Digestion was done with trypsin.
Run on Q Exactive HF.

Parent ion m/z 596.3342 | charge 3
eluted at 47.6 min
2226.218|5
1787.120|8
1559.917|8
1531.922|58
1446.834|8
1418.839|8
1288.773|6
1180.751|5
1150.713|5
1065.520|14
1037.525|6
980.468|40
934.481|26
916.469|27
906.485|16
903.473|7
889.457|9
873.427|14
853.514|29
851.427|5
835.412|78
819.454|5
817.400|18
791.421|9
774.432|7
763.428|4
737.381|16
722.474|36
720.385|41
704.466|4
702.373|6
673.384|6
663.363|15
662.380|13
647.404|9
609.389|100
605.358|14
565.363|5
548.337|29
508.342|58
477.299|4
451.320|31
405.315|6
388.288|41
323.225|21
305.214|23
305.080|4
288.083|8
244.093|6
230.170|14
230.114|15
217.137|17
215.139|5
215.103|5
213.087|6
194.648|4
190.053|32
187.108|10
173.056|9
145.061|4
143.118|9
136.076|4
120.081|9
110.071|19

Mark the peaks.
  451.320 y1 +K[TMTpro]
  508.342 y2 +G
  609.389 y3 +T
  722.474 y4 +I
  853.514 y5 +M
  173.056 b2 +DG
  288.083 b3 +D
  720.385 b4 +K[TMTpro]
  835.412 b5 +D
  934.481 b6 +V
  1065.520 b7 +M
  704.466 y4-H2O
  702.373 b4-H2O
  817.400 b5-H2O
  916.469 b6-H2O
  145.061 a2
  906.485 a6
  1037.525 a7
  187.108 internal DV-CO
  215.103 internal DV
  215.139 internal IT
  548.337 internal DK[TMTpro]
  605.358 internal GDK[TMTpro]
  647.404 internal K[TMTpro]DV
  663.363 internal DK[TMTpro]D
  305.214 cleaved tag

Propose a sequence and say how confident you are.
DGDK[TMTpro]DVMITGK[TMTpro] (99%)

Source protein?
Plexin-B2 (Plxnb2, A6K7K6), residues 1294 to 1304.

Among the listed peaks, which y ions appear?
y1, y2, y3, y4 and y5.

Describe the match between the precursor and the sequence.
The m/z should be 596.3337 in theory, so the error is +0.9 ppm.

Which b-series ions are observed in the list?
b2, b3, b4, b5, b6 and b7.